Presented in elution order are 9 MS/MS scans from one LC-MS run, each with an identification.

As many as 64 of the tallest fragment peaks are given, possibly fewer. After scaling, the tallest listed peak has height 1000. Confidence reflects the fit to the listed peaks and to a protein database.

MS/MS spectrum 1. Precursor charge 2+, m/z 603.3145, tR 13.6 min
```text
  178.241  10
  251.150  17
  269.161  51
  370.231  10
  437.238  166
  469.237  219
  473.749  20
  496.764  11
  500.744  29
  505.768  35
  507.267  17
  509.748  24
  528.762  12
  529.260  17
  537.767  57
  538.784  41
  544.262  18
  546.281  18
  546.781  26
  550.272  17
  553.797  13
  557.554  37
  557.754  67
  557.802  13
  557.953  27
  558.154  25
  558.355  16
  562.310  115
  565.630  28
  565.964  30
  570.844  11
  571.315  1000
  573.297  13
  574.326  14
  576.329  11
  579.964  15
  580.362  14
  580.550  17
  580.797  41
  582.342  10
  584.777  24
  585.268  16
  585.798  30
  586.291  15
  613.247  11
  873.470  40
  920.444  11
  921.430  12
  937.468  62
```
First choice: KRFM[Oxidation]RSDHL
Reliability: very likely, 90%
Formula: C51H84N18O14S | Precursor mass error: +0.8 ppm | Matched intensity: 58%
Interpreted peaks:
251.150  y2-18
269.161  y2
469.237  b7(2+)
528.762  b8-18(2+)
537.767  b8(2+)
571.315  p-64(2+)
873.470  b7-64
920.444  b7-17
921.430  y7
937.468  b7

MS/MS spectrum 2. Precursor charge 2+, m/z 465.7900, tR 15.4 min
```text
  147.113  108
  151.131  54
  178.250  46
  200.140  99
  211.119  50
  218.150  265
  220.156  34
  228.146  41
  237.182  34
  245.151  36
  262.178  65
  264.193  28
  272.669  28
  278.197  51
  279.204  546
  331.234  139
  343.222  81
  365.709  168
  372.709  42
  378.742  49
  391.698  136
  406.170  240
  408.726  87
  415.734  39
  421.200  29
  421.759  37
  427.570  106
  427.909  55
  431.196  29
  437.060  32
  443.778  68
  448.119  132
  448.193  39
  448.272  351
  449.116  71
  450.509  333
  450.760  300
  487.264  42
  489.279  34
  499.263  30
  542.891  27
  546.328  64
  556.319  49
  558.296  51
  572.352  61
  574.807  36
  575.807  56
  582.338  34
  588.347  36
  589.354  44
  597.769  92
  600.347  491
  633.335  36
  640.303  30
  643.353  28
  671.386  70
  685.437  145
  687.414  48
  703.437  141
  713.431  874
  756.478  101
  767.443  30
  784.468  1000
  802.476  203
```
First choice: ARGTTILAK
Reliability: near certain, 99%
Formula: C40H75N13O12 | Precursor mass error: -0.4 ppm | Matched intensity: 46%
Interpreted peaks:
147.113  y1
200.140  y2-18
211.119  b2-17
218.150  y2
228.146  b2
331.234  y3
421.759  y8-17(2+)
487.264  b5
572.352  a6
582.338  b6-18
600.347  b6
685.437  a7
703.437  y7
713.431  b7
756.478  a8
767.443  b8-17
784.468  b8

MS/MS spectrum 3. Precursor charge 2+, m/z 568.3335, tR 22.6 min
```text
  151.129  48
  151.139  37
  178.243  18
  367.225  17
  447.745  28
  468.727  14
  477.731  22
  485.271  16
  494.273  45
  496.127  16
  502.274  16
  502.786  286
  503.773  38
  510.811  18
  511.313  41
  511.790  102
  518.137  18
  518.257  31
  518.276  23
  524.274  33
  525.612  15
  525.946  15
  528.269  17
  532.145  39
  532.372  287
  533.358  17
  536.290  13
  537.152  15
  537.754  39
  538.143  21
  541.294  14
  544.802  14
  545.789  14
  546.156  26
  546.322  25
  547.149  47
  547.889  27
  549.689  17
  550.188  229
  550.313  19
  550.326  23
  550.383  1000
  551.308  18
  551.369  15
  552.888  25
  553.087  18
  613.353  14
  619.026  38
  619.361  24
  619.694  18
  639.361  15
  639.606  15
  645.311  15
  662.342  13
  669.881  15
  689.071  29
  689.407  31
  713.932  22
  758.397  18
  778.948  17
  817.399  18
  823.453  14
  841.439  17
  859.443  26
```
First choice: RRYGELTKL
Reliability: very likely, 90%
Formula: C50H86N16O14 | Precursor mass error: +1.3 ppm | Matched intensity: 13%
Interpreted peaks:
494.273  b8-17(2+)
502.786  b8(2+)
645.311  b5-17
662.342  b5
758.397  b6-17
823.453  y7
859.443  b7-17

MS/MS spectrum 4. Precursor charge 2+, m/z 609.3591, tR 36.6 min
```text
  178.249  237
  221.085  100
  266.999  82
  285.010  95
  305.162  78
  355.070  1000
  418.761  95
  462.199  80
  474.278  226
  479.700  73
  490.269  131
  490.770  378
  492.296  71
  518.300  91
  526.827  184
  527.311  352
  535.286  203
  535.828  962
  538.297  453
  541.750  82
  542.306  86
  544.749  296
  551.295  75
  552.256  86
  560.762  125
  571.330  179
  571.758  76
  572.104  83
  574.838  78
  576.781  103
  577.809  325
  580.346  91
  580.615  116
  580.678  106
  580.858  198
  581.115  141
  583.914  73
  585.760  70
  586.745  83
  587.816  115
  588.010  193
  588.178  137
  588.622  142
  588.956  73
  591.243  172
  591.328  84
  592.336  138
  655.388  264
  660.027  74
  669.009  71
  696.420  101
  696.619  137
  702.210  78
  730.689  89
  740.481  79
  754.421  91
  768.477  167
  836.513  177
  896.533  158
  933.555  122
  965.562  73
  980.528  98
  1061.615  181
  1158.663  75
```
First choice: RQASVIIQRF
Reliability: very likely, 90%
Formula: C54H92N18O14 | Precursor mass error: -0.3 ppm | Matched intensity: 13%
Interpreted peaks:
305.162  y2-17
526.827  b9(2+)
542.306  b5
655.388  b6
740.481  a7
768.477  b7
896.533  b8
933.555  y8
1061.615  y9

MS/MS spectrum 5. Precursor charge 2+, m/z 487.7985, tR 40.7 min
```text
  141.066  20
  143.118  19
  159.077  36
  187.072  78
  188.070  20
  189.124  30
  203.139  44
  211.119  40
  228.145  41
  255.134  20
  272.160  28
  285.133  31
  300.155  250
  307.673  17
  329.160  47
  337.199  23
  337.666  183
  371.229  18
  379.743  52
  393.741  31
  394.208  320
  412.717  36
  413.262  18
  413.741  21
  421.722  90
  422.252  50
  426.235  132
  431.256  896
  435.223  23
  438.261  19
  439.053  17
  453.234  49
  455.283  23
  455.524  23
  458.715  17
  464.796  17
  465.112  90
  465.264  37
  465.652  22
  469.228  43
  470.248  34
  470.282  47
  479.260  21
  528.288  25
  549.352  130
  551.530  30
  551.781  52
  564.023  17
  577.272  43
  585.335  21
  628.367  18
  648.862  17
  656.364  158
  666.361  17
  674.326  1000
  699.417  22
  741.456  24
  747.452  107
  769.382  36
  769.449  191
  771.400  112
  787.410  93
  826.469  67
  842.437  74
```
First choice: ARARFALGL
Reliability: near certain, 99%
Formula: C44H75N15O10 | Precursor mass error: +0.3 ppm | Matched intensity: 15%
Interpreted peaks:
189.124  y2
211.119  b2-17
228.145  b2
337.199  b6(2+)
393.741  b7(2+)
413.741  b8-17(2+)
422.252  b8(2+)
438.261  b4-17
455.283  b4
656.364  b6-17
747.452  y7
769.449  b7-17
826.469  b8-17

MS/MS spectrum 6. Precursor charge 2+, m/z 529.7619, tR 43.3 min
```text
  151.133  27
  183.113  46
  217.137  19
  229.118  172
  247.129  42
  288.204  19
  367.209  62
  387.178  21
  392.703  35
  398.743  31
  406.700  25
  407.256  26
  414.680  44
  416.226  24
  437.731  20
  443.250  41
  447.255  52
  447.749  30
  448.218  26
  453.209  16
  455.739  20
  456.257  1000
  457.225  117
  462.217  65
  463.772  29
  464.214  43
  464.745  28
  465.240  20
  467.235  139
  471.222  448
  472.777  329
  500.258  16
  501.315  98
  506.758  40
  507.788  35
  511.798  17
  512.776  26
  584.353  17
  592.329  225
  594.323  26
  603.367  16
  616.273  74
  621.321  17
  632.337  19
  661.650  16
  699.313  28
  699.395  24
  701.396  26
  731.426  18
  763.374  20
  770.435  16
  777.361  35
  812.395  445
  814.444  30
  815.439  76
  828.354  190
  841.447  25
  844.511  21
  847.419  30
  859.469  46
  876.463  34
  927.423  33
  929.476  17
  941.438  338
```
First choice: ISDHYPVEV
Reliability: near certain, 99%
Formula: C48H71N11O16 | Precursor mass error: +1.2 ppm | Matched intensity: 35%
Interpreted peaks:
183.113  b2-18
229.118  y2-18
247.129  y2
406.700  b7(2+)
443.250  y4
453.209  b4
462.217  b8-18(2+)
464.214  y8-18(2+)
471.222  b8(2+)
616.273  b5
812.395  b7
927.423  y8-18
941.438  b8

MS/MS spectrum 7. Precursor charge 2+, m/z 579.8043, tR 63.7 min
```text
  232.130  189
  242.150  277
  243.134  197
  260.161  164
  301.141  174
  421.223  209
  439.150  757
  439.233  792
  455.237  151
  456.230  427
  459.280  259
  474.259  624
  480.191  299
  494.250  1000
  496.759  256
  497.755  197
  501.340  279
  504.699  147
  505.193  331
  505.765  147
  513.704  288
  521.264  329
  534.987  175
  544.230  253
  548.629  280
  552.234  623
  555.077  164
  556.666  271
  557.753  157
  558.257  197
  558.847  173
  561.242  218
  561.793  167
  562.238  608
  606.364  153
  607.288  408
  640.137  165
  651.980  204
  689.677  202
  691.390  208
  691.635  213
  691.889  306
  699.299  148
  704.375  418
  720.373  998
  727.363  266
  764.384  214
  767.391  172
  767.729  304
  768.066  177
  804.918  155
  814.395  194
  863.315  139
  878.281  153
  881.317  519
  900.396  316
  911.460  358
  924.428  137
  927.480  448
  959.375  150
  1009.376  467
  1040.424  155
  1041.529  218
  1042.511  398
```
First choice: QLLQEDSLNV
Reliability: very likely, 90%
Formula: C49H83N13O19 | Precursor mass error: +1.1 ppm | Matched intensity: 8%
Interpreted peaks:
232.130  y2
242.150  b2
727.363  b6
814.395  b7
927.480  b8
1041.529  b9
Another precursor seems to contribute: FQPSFLGM[Oxidation]ES, 2+, precursor 579.76. Ions: y4 439.150, y5 552.234, b5 607.288, y6 699.299, b6 720.373, b8 924.428

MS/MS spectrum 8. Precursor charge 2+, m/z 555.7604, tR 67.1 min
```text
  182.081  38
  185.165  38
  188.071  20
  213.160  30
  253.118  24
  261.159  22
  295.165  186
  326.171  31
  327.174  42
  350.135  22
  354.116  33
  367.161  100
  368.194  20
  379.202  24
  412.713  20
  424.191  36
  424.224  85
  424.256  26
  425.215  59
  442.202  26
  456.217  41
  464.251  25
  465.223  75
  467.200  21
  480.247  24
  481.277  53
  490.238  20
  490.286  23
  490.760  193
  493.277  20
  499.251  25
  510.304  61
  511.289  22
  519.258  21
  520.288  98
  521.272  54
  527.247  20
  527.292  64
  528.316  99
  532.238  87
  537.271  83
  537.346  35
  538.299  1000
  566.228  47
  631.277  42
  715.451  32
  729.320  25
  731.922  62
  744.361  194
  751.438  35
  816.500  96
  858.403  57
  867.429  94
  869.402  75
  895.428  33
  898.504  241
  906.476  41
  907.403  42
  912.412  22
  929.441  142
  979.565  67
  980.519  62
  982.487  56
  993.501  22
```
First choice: QEMELLNAY
Reliability: very likely, 90%
Formula: C48H75N11O17S | Precursor mass error: -0.1 ppm | Matched intensity: 15%
Interpreted peaks:
182.081  y1
253.118  y2
350.135  y3-17
367.161  y3
480.247  y4
631.277  b5
744.361  b6
858.403  b7
912.412  b8-17
929.441  b8
Another precursor seems to contribute: VLFNKLTYL, 2+, precursor 555.83. Ions: b2 213.160, y2 295.165, b6 715.451, y6 751.438, b7 816.500, y7 898.504, b8 979.565

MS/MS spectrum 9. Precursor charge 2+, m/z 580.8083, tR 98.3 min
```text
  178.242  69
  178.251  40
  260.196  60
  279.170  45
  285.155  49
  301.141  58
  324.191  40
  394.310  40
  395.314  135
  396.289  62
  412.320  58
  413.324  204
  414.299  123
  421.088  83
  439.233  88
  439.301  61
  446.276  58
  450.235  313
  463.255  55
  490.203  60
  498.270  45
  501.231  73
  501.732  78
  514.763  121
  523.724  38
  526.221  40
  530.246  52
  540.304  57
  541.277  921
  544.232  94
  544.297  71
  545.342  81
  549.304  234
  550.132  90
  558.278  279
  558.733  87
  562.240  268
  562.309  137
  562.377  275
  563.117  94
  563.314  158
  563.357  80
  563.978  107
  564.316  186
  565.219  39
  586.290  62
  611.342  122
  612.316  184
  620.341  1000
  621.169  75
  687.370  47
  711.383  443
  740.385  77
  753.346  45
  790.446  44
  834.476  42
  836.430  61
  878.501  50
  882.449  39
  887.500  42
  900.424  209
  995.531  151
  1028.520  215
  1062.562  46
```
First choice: SWPGLAVGNLF
Reliability: near certain, 99%
Formula: C56H81N13O14 | Precursor mass error: -0.5 ppm | Matched intensity: 41%
Interpreted peaks:
279.170  y2
285.155  internal GNL
450.235  y4
541.277  b5
549.304  y5
612.316  b6
620.341  y6
711.383  b7
790.446  y8
882.449  b9
887.500  y9
995.531  b10

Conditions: Sample source (organism): Homo sapiens. Sample conditions: material: CD34-enriched hematopoietic progenitor cells from mobilized blood; clinical group: benign (no hematological malignancy); extract: HLA class I peptides (W6/32 immunoaffinity); method: nano-LC-MS/MS, Orbitrap Fusion Lumos, CID, positive. Undigested sample; no protease applied. The technique used to fragment the peptides was CID.